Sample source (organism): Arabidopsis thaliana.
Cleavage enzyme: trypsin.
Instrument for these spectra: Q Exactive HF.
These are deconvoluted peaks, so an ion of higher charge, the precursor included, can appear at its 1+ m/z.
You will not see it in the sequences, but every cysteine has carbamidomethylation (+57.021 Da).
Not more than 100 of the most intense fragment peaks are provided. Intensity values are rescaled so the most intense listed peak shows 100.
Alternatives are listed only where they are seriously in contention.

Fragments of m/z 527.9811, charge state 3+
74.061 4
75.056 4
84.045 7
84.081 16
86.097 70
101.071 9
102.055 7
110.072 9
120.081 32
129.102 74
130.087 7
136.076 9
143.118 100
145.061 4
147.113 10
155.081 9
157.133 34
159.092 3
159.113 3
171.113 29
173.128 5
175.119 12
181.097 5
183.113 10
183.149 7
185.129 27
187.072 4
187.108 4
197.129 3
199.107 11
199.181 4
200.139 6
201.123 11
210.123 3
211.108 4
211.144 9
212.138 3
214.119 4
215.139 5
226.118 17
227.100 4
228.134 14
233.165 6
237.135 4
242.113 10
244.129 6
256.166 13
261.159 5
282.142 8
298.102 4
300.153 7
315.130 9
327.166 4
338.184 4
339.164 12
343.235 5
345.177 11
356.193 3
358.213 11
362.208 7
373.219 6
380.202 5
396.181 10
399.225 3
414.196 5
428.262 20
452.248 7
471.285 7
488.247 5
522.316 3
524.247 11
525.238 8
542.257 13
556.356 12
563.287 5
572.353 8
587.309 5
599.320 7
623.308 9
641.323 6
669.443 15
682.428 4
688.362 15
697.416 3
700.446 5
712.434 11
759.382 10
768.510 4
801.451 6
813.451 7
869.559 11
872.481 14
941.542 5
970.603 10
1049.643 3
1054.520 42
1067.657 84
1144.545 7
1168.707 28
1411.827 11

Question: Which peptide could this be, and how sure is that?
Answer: GIGSVTPTTVIKPVGR [0.99]

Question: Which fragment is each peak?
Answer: 74.061: T immonium; 84.081: K-NH3 immonium; 86.097: L/I immonium; 143.118: a2; 171.113: b2; 175.119: y1; 200.139: a3; 210.123: b3-H2O; 226.118: internal-GSV-H2O; 228.134: b3; 244.129: internal-GSV; 282.142: internal-TPT-H2O; 300.153: internal-TPT; 345.177: internal-GSVT; 399.225: internal-VTPT; 428.262: y4; 556.356: y5; 669.443: y6; 697.416: y14-H2O^2+; 768.510: y7; 869.559: y8; 970.603: y9; 1049.643: y10-H2O; 1067.657: y10; 1168.707: y11; 1411.827: y14